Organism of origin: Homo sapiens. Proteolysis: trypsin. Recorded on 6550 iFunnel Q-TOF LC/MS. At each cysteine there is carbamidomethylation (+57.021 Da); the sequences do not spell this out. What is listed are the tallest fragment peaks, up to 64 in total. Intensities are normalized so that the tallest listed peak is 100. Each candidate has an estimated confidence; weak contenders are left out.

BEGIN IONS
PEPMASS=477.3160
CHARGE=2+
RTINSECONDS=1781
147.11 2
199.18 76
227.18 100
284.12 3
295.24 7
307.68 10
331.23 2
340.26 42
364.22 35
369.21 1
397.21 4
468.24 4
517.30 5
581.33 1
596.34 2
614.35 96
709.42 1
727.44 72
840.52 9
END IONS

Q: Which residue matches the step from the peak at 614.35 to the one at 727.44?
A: Between the peaks lies a gap of 113.09, matching leucine or isoleucine (L/I), for which the residue mass is 113.08.

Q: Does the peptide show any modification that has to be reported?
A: None.

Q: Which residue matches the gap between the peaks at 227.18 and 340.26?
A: Gap: 113.08 | Match: leucine or isoleucine (L/I) | Residue mass: 113.08

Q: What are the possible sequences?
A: {"LILPNKQK": 0.85, "anything else": 0.15}

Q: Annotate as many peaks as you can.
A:
147.11	y1
199.18	a2
227.18	b2
307.68	y5 2+
340.26	b3
364.22	y6 2+
517.30	y4
614.35	y5
727.44	y6
840.52	y7

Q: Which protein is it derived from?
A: Serine/threonine-protein kinase Nek10 (NEK10, Q6ZWH5), residues 420 to 427.

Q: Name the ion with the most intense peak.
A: The ion b2 gives the peak at m/z 227.18; it corresponds to the first 2 residues (LI), charge 1+.

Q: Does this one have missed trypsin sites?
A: Yes, 1: after K6.